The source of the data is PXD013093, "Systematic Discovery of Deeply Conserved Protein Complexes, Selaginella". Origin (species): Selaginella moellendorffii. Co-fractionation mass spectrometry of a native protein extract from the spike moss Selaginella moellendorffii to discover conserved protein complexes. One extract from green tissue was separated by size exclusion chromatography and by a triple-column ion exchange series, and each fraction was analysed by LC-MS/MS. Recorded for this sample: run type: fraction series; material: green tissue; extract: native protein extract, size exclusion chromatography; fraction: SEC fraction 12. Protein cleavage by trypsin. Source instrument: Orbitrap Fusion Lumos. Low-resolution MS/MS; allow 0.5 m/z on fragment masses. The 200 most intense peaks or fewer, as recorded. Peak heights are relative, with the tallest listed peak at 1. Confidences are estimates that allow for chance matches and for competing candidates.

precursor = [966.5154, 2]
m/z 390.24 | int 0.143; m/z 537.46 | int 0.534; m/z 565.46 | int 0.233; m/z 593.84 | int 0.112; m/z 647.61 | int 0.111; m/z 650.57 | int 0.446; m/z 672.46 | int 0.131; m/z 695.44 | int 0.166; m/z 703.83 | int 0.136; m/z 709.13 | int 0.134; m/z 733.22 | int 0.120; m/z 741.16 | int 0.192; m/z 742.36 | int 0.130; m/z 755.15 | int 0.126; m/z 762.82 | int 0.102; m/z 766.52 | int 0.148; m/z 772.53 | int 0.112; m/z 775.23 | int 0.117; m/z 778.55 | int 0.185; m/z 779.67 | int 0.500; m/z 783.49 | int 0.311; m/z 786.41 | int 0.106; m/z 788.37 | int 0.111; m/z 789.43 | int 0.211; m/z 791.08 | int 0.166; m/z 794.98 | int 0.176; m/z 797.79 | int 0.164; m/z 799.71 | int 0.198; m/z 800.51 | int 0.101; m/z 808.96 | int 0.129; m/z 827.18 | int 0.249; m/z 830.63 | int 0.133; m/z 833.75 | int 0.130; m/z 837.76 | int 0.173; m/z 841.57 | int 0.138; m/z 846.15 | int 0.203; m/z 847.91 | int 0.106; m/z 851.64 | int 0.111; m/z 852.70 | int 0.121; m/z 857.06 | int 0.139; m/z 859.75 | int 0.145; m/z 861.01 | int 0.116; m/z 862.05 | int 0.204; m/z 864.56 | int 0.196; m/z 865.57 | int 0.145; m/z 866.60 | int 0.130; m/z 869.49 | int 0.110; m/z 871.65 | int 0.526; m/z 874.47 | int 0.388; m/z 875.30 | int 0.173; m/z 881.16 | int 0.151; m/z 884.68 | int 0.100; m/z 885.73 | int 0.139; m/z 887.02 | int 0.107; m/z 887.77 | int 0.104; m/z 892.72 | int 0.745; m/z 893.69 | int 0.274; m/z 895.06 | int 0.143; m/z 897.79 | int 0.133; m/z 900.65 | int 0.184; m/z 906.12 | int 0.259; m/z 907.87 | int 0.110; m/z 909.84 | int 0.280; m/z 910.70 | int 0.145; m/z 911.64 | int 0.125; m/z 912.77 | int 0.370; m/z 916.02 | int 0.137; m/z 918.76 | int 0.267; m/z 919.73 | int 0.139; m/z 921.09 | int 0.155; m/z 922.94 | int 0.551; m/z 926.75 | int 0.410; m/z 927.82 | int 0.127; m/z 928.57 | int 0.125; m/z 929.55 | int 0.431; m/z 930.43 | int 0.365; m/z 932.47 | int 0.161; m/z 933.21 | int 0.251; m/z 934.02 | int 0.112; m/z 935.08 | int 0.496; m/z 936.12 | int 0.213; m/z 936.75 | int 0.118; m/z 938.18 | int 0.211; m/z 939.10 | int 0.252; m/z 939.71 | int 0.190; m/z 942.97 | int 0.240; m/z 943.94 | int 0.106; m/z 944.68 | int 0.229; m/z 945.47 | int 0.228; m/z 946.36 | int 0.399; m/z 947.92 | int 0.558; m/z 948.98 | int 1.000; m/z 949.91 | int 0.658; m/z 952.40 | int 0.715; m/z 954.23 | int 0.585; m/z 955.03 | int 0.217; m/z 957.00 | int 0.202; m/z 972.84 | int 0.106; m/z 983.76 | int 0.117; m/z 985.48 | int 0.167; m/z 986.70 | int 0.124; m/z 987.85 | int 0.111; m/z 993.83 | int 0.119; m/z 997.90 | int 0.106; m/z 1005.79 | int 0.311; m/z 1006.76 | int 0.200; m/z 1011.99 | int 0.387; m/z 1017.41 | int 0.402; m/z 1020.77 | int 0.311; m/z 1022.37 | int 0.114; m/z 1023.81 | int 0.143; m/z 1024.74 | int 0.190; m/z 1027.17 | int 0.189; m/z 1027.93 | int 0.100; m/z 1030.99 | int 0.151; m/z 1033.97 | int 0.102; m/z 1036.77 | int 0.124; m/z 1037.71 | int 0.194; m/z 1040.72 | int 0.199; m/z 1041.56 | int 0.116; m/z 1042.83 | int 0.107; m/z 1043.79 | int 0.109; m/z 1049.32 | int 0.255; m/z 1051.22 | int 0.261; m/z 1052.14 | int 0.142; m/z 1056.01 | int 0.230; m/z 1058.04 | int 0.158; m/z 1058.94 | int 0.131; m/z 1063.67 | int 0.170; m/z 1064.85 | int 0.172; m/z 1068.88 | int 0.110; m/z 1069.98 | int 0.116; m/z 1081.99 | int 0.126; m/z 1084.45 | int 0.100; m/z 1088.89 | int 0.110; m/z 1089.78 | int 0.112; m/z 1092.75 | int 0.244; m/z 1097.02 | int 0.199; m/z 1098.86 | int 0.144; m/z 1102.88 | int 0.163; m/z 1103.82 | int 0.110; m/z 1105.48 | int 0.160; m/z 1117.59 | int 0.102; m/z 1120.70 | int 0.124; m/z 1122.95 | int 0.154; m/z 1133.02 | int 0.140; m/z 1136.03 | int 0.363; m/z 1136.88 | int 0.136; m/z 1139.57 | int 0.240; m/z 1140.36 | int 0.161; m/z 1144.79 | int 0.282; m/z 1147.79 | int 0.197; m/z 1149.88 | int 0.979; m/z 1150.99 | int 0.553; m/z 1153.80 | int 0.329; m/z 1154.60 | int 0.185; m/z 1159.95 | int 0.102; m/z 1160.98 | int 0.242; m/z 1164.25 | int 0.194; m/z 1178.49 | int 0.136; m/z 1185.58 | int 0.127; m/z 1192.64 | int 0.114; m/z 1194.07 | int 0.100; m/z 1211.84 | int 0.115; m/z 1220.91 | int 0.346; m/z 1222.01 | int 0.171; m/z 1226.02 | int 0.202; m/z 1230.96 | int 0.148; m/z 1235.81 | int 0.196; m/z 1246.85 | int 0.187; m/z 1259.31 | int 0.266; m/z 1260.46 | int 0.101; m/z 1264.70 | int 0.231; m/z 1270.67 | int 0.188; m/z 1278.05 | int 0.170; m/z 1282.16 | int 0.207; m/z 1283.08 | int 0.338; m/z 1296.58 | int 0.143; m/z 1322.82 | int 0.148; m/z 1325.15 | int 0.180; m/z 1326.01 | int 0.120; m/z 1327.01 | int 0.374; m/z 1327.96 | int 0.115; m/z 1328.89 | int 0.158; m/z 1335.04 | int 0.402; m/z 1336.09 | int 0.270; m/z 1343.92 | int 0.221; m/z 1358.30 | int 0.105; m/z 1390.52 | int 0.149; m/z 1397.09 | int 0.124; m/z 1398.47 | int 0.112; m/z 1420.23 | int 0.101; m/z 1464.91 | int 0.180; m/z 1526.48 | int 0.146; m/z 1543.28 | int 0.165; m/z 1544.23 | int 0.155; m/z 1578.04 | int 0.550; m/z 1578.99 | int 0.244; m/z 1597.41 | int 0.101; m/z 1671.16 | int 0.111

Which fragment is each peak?
- y11, 1149.88
- y8, 892.72
- y11 M+1, 1150.99
- y15, 1578.04
- y5, 537.46
- y7, 779.67
- y6, 650.57
- y13, 1335.04
- y12, 1220.91
- b12, 1153.80
- b8, 783.49
- y9, 1005.79
- y8 M+1, 893.69
- y13 M+1, 1336.09
- y15 M+1, 1578.99
- y10, 1092.75
- y9 M+1, 1006.76
- b11, 1040.72
- b12 M+1, 1154.60
- y12 M+1, 1222.01
- b8-NH3, 766.52
- b11 M+1, 1041.56
- b17, 1671.16

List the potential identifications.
{"LAGINENAGSILELFAGSR": "99%"}

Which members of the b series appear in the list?
b8, b11, b12 and b17.

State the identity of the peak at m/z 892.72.
m/z 892.72 is due to y8, that is, the last 8 residues (LELFAGSR), charge 1+.

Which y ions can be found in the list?
y5, y6, y7, y8, y9, y10, y11, y12, y13 and y15.